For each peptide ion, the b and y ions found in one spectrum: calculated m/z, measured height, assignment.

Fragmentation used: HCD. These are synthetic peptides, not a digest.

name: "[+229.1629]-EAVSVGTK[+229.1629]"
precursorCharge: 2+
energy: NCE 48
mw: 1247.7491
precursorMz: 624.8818
mz: [317.210,359.213,376.276,430.250,477.323,529.318,534.345,616.350,633.413,715.419,720.445,772.440,819.514,890.551]
intensity: [50,940,380,1000,140,510,390,450,120,80,220,50,50,50]
ion: ["y4^2+","b1","y1","b2","y2","b3","y3","b4","y4","b5","y5","b6","y6","y7"]

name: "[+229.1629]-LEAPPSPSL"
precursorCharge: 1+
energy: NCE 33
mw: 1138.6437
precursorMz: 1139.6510
mz: [316.187,343.254,403.219,472.297,500.271,543.334,597.324,640.387,668.361,737.440,824.472,1008.556]
intensity: [100,110,20,490,60,670,1000,170,40,10,170,20]
ion: ["y3","b1","y4","b2","y5","b3","y6","b4","y7","b5","b6","b8"]

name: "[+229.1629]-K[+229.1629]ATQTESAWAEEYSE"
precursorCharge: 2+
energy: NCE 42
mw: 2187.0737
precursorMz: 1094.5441
mz: [148.060,235.092,587.428,602.851,638.369,658.465,731.409,759.513,766.927,831.449,887.571,988.619,1117.662,1204.694,1275.731]
intensity: [80,180,310,1000,580,110,60,90,50,40,140,80,170,160,150]
ion: ["y1","y2","b1","b7^2+","b8^2+","b2","b9^2+","b3","b10^2+","b11^2+","b4","b5","b6","b7","b8"]

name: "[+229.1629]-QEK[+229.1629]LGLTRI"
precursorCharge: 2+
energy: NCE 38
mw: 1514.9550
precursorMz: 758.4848
mz: [288.203,358.229,389.251,479.310,487.271,507.821,515.353,559.356,564.363,579.874,614.887,672.440,692.937,844.529,957.613,1029.698,1127.719,1158.741,1228.767]
intensity: [124,474,144,144,351,113,381,299,402,237,320,794,1000,217,124,320,134,217,165]
ion: ["y2","b1","y3","b4^2+","b2","b5^2+","y7^2+","y5","b6^2+","y8^2+","b7^2+","y6","b8^2+","b3","b4","y7","b6","y8","b7"]

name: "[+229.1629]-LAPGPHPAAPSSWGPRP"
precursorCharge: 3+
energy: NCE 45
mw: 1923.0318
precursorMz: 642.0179
mz: [116.071,272.172,343.254,369.224,401.742,414.291,426.246,450.269,485.787,511.344,568.366,612.325,665.418,699.357,786.389,802.477,883.442,954.479,1025.516,1122.569]
intensity: [20,10,260,20,80,470,40,20,20,40,1000,30,30,30,70,30,160,60,90,120]
ion: ["y1","y2","b1","y3","b6^2+","b2","y4","b7^2+","b8^2+","b3","b4","y5","b5","y6","y7","b6","y8","y9","y10","y11"]

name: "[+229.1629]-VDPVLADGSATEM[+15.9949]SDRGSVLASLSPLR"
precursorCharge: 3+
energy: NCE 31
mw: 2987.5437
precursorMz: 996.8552
mz: [175.119,329.239,385.256,444.266,472.288,541.318,585.372,628.378,640.387,672.404,685.891,729.407,743.441,753.471,802.925,824.508,856.525,939.535,945.459,953.489,955.594,1017.486,1025.515,1067.020,1083.029,1099.647,1118.547,1154.625,1159.081,1175.089,1202.597,1259.139,1273.150,1302.655,1330.663,1384.716,1733.810]
intensity: [90,160,30,1000,30,20,10,270,70,20,20,20,30,60,40,40,20,230,20,20,10,20,220,10,20,50,30,20,10,20,10,10,300,20,50,100,20]
ion: ["y1","b1","y3","b2","y4","b3","y5","y12^2+","b4","y6","y13^2+","y14^2+","y7","b5","y15^2+","b6","y8","b7","b16^2+","y18^2+","y9","b18^2+","y20^2+","b19^2+","y21^2+","y11","y22^2+","b10","b21^2+","y23^2+","b22^2+","b23^2+","y25^2+","b24^2+","y26^2+","b12","b15"]